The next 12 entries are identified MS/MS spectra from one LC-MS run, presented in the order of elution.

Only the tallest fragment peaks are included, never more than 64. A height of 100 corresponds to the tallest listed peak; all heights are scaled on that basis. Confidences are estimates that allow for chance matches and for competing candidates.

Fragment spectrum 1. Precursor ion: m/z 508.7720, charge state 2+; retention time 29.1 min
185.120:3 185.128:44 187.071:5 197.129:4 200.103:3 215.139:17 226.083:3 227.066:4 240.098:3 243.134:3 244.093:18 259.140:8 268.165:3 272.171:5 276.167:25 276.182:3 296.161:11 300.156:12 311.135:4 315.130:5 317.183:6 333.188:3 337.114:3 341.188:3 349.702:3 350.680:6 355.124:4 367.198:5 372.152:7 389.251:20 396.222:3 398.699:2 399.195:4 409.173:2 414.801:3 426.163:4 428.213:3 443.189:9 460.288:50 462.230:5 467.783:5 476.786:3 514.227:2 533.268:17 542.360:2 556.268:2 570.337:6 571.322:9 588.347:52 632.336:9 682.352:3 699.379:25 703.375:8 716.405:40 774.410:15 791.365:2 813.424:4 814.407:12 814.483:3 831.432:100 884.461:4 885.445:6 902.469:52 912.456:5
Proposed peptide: EIAAVAESAR
Probability correct: 0.90
PTMs: none | Chemical formula: C42H73N13O16 | Calculated monoisotopic mass: 1015.5298 Da | Observed mass: 1015.529 Da | Residues the ladder does not order: E1-I2, S8-R10
What each peak is: 215.14 -> a2, 243.13 -> b2, 296.16 -> b3-H2O, 333.19 -> y3, 367.20 -> b4-H2O, 462.23 -> y4, 533.27 -> y5, 632.34 -> y6, 703.38 -> y7, 774.41 -> y8

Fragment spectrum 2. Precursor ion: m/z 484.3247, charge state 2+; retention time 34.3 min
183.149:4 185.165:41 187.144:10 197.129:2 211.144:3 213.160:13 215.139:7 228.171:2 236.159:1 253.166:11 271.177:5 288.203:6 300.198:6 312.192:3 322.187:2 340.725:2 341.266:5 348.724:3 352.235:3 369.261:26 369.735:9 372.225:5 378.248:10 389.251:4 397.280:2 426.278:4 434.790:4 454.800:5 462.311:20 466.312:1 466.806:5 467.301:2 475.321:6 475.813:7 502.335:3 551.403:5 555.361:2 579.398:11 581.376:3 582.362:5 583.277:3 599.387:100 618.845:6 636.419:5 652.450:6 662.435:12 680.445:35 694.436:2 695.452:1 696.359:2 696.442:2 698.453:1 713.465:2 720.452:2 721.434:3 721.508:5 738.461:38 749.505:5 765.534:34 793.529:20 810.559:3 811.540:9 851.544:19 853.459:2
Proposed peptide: VIRPITIR
Probability correct: 0.99
PTMs: none | Chemical formula: C44H82N14O10 | Calculated monoisotopic mass: 966.6338 Da | Observed mass: 966.635 Da | Residues the ladder does not order: none
What each peak is: 183.15 -> internal PI-CO, 185.17 -> a2, 187.14 -> internal IT-CO, 197.13 -> internal IT-H2O, 211.14 -> internal PI, 213.16 -> b2, 215.14 -> internal IT, 271.18 -> y2-NH3, 288.20 -> y2, 300.20 -> y5++, 312.19 -> internal PIT, 340.73 -> b6++, 341.27 -> a3, 352.24 -> b3-NH3, 369.26 -> b3, 369.74 -> y6-NH3++, 372.23 -> y3-NH3, 378.25 -> y6++, 389.25 -> y3, 426.28 -> y7-NH3++, 434.79 -> y7++, 466.31 -> b4, 475.32 -> prec-H2O++, 475.81 -> prec-NH3++, 502.34 -> y4, 551.40 -> a5, 579.40 -> b5, 581.38 -> y5-H2O, 582.36 -> y5-NH3, 599.39 -> y5, 652.45 -> a6, 662.44 -> b6-H2O, 680.45 -> b6, 738.46 -> y6-NH3, 765.53 -> a7, 793.53 -> b7, 851.54 -> y7-NH3

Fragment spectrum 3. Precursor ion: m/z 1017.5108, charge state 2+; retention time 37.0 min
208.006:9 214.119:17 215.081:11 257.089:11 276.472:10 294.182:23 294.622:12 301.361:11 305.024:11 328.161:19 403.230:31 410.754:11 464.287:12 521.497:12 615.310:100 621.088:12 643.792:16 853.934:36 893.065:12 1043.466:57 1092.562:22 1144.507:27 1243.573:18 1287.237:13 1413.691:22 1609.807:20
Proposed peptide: VNNPPVGLVTPDTDPDAGQK
Probability correct: 0.90
PTMs: none | Chemical formula: C87H140N24O32 | Calculated monoisotopic mass: 2033.0065 Da | Observed mass: 2033.007 Da | Residues the ladder does not order: V1-N2, P5-V6, G7-L8, P11-D14, P15-D16, A17-K20
What each peak is: 214.12 -> b2, 294.18 -> internal PPV, 328.16 -> b3, 403.23 -> y4, 464.29 -> internal PPVGL, 615.31 -> y6, 853.93 -> y17++, 1043.47 -> y10, 1144.51 -> y11, 1243.57 -> y12, 1413.69 -> y14, 1609.81 -> y16

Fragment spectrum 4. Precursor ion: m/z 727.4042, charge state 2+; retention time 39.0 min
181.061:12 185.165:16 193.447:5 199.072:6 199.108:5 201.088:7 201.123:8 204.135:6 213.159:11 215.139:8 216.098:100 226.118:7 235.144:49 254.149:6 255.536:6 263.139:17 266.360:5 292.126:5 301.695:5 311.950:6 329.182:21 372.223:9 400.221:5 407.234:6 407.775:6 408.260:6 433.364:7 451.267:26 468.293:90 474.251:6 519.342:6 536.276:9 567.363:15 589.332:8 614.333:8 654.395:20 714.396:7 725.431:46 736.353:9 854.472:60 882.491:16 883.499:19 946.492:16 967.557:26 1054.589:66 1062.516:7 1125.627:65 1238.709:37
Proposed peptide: SQIASLEASVPPVR
Probability correct: 0.99
PTMs: none | Chemical formula: C63H108N18O21 | Calculated monoisotopic mass: 1452.7936 Da | Observed mass: 1452.794 Da | Residues the ladder does not order: S1-Q2, P11-R14
What each peak is: 199.07 -> b2-NH3, 201.09 -> internal EA, 201.12 -> internal SL, 216.10 -> b2, 329.18 -> b3, 372.22 -> a4, 400.22 -> b4, 451.27 -> y4-NH3, 468.29 -> y4, 567.36 -> y5, 654.40 -> y6, 725.43 -> y7, 854.47 -> y8, 967.56 -> y9, 1054.59 -> y10, 1125.63 -> y11, 1238.71 -> y12
Likely also present: YVEDPLAEEM[+15.9949]LK/2 at m/z 726.85, with 263.14 -> b2, 407.23 -> y3, 536.28 -> y4, 736.35 -> y6, 946.49 -> y8

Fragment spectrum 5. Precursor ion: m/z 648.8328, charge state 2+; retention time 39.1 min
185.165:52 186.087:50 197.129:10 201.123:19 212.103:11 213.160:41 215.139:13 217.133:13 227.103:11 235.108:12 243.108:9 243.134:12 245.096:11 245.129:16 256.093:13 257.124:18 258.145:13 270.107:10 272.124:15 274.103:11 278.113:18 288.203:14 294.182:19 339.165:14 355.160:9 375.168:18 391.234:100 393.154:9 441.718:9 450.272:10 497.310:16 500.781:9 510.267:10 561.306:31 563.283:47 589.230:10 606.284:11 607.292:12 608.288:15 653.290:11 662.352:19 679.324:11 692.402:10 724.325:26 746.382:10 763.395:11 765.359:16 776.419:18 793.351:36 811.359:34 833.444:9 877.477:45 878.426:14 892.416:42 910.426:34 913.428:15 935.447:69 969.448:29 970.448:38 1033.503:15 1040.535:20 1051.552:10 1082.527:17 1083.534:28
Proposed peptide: ANAYGQLEGFVK
Probability correct: 0.90
PTMs: none | Chemical formula: C59H89N15O18 | Calculated monoisotopic mass: 1295.6510 Da | Observed mass: 1295.651 Da | Residues the ladder does not order: A1-N2, G5-Q6, L7-E8, G9-K12
What each peak is: 186.09 -> b2, 257.12 -> b3, 450.27 -> y4, 561.31 -> y5-H2O, 692.40 -> y6, 877.48 -> y8, 1040.54 -> y9

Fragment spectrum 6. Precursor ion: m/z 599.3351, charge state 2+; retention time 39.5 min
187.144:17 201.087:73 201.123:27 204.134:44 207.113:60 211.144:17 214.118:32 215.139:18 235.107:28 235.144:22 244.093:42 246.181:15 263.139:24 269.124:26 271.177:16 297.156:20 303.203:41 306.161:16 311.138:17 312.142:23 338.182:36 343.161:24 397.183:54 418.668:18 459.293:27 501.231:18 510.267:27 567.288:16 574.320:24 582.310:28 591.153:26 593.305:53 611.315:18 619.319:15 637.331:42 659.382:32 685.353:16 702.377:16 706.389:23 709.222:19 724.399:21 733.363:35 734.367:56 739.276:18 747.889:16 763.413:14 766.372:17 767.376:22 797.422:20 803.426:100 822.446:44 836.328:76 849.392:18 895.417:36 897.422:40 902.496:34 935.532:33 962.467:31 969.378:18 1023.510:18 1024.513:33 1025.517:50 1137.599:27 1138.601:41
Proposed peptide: VYLYSGAGLVR
Probability correct: 0.90
PTMs: none | Chemical formula: C56H88N14O15 | Calculated monoisotopic mass: 1196.6554 Da | Observed mass: 1196.656 Da | Residues the ladder does not order: V1-Y2, S5-R11
What each peak is: 235.14 -> a2, 263.14 -> b2, 659.38 -> y7, 822.45 -> y8, 935.53 -> y9
Likely also present: AEVNEILKEEGLEYR/3 at m/z 597.98, with 201.09 -> b2, 338.18 -> y2, 637.33 -> y5, 766.37 -> y6, 895.42 -> y7, 1023.51 -> y8

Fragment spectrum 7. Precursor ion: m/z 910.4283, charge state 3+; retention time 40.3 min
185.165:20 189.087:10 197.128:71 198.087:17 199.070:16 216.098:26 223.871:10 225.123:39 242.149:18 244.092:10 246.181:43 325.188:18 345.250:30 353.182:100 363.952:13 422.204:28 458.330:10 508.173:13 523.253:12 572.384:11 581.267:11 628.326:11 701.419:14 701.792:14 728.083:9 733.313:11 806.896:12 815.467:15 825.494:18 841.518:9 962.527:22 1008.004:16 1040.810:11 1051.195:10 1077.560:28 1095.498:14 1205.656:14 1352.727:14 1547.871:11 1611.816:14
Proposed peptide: [-17.0265]-QIQSTNSQM[+15.9949]TSGDFKDFNENIVVK
Probability correct: 0.99
PTMs: cyclisation to pyroglutamate on the N-terminus and oxidation on M9 | Chemical formula: C116H181N31O43S | Calculated monoisotopic mass: 2728.2650 Da | Observed mass: 2728.263 Da | Residues the ladder does not order: Q1-I2, S4-T10, S11-D13, V23-K24
What each peak is: 189.09 -> internal ST, 197.13 -> a2, 198.09 -> internal QS-H2O, 216.10 -> internal QS, 225.12 -> b2, 242.15 -> internal IQ, 244.09 -> internal NE, 246.18 -> y2, 325.19 -> a3, 345.25 -> y3, 353.18 -> b3, 422.20 -> b4-H2O, 458.33 -> y4, 523.25 -> b5-H2O, 572.38 -> y5, 701.42 -> y6, 815.47 -> y7, 962.53 -> y8, 1077.56 -> y9, 1205.66 -> y10, 1352.73 -> y11, 1611.82 -> y14

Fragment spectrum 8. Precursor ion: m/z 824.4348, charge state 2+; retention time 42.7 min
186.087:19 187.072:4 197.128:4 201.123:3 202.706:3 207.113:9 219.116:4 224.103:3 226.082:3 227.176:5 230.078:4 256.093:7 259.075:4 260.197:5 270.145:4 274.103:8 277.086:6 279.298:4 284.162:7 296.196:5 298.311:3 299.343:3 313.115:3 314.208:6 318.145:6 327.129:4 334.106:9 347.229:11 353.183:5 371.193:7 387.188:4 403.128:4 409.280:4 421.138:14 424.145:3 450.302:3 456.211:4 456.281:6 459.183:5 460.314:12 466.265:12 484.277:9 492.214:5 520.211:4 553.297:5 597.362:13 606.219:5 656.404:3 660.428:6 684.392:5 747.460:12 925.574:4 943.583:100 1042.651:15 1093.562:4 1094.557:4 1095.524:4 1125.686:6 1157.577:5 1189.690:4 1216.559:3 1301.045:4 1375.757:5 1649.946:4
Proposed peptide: NASGEM[+15.9949]VPVSSIISLK
Probability correct: 0.99
PTMs: oxidation on M6 | Chemical formula: C70H122N18O25S | Calculated monoisotopic mass: 1646.8549 Da | Observed mass: 1646.855 Da | Residues the ladder does not order: N1-A2, G4-E5, P8-V9, S11-I12, L15-K16
What each peak is: 186.09 -> b2, 187.07 -> internal GE, 197.13 -> internal VP, 201.12 -> internal SI, 227.18 -> internal II, 256.09 -> b3-NH3, 259.08 -> internal EM[+15.9949]-H2O, 260.20 -> y2, 274.10 -> internal SGE, 277.09 -> internal EM[+15.9949], 284.16 -> internal PVS, 296.20 -> internal VPV, 313.12 -> b4-NH3, 314.21 -> internal SII, 334.11 -> internal GEM[+15.9949], 347.23 -> y3, 371.19 -> internal PVSS, 421.14 -> internal SGEM[+15.9949], 459.18 -> b5, 460.31 -> y4, 484.28 -> internal PVSSI, 597.36 -> internal PVSSII, 606.22 -> b6, 660.43 -> y6, 747.46 -> y7, 925.57 -> y9-H2O, 943.58 -> y9, 1042.65 -> y10, 1125.69 -> y11-CH4SO, 1189.69 -> y11, 1375.76 -> y13

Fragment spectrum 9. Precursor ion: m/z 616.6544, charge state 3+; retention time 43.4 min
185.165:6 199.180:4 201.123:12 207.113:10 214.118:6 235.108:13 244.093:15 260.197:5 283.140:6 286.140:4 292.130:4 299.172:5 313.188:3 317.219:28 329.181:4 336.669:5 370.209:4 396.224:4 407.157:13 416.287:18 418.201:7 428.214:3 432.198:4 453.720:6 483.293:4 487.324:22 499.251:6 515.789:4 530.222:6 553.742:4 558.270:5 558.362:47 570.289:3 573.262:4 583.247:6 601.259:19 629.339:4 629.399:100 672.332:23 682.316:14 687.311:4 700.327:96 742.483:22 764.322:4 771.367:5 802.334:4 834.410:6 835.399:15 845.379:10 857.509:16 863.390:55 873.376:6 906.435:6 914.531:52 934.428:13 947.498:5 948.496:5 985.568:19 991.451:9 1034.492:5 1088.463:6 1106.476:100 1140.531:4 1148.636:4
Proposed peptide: EERDAVYAGDIAAAVGLK
Probability correct: 0.99
PTMs: none | Chemical formula: C80H130N22O28 | Calculated monoisotopic mass: 1846.9425 Da | Observed mass: 1846.941 Da | Residues the ladder does not order: E1-D4, L17-K18
What each peak is: 207.11 -> internal YA-CO, 214.12 -> internal AAA, 235.11 -> internal YA, 244.09 -> internal AGD, 260.20 -> y2, 286.14 -> internal DAV, 292.13 -> b5-H2O++, 299.17 -> internal AAVG, 313.19 -> internal AAAV, 317.22 -> y3, 407.16 -> internal YAGD, 416.29 -> y4, 432.20 -> b7++, 487.32 -> y5, 530.22 -> b4, 553.74 -> b10++, 558.36 -> y6, 573.26 -> a5, 583.25 -> b5-H2O, 601.26 -> b5, 629.40 -> y7, 672.33 -> a6, 682.32 -> b6-H2O, 700.33 -> b6, 742.48 -> y8, 835.40 -> a7, 845.38 -> b7-H2O, 857.51 -> y9, 863.39 -> b7, 906.44 -> a8, 914.53 -> y10, 934.43 -> b8, 985.57 -> y11, 991.45 -> b9, 1088.46 -> b10-H2O, 1106.48 -> b10, 1148.64 -> y12

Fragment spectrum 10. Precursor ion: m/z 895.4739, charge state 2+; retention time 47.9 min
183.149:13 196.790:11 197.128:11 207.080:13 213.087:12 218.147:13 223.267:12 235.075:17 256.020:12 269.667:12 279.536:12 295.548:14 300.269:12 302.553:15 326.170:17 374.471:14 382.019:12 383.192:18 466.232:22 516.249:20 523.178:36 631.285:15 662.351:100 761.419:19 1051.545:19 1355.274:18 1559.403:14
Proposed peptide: M[+15.9949]SPVEGLTVVVPVGFDK
Probability correct: 0.90
PTMs: oxidation on M1 | Chemical formula: C81H132N18O25S | Calculated monoisotopic mass: 1788.9332 Da | Observed mass: 1788.933 Da | Residues the ladder does not order: M1-S2, P3-V10, P12-V13, G14-K17
What each peak is: 207.08 -> a2, 235.08 -> b2, 326.17 -> internal PVE, 383.19 -> internal PVEG, 466.23 -> y4, 662.35 -> y6, 761.42 -> y7

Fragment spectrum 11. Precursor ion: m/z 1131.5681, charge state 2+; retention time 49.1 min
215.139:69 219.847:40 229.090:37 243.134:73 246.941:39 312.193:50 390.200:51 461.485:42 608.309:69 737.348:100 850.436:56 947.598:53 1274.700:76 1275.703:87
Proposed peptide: ELVANAGM[+15.9949]GEPITLIEAFNEK
Probability correct: 0.90
PTMs: oxidation on M8 | Chemical formula: C99H160N24O34S | Calculated monoisotopic mass: 2261.1249 Da | Observed mass: 2261.122 Da | Residues the ladder does not order: E1-L2, V3-E10, P11-L14, A17-F18, N19-K21
What each peak is: 215.14 -> a2, 243.13 -> b2, 312.19 -> internal PIT, 390.20 -> y3, 608.31 -> y5, 737.35 -> y6, 850.44 -> y7, 1274.70 -> y11, 1275.70 -> y11 isotope

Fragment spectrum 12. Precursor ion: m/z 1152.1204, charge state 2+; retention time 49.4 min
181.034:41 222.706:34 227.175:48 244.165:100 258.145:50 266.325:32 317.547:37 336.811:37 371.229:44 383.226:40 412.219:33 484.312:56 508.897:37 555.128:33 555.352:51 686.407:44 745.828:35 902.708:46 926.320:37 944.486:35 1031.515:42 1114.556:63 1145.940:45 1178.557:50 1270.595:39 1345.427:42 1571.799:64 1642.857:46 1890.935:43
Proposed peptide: LLISGLAGSSLLM[+15.9949]SGGPLM[+15.9949]ASAPK
Probability correct: 0.90
PTMs: oxidation on M13 and oxidation on M19 | Chemical formula: C100H175N25O32S2 | Calculated monoisotopic mass: 2302.2276 Da | Observed mass: 2302.226 Da | Residues the ladder does not order: I3-G5, L6-L12, G15-A22, P23-K24
What each peak is: 227.18 -> b2, 244.17 -> y2, 258.15 -> internal ISG, 371.23 -> internal LISG, 484.31 -> b5, 944.49 -> y10, 1031.52 -> y11, 1114.56 -> y12-CH4SO, 1178.56 -> y12, 1571.80 -> y17-CH4SO

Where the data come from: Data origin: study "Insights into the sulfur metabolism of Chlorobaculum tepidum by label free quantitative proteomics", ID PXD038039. The analysed material came from Chlorobaculum tepidum TLS. Experimental condition: material: extracellular sulfur globules; time: 40 hours post incubation. Proteins were subjected to digestion with trypsin. Dissociation method: HCD.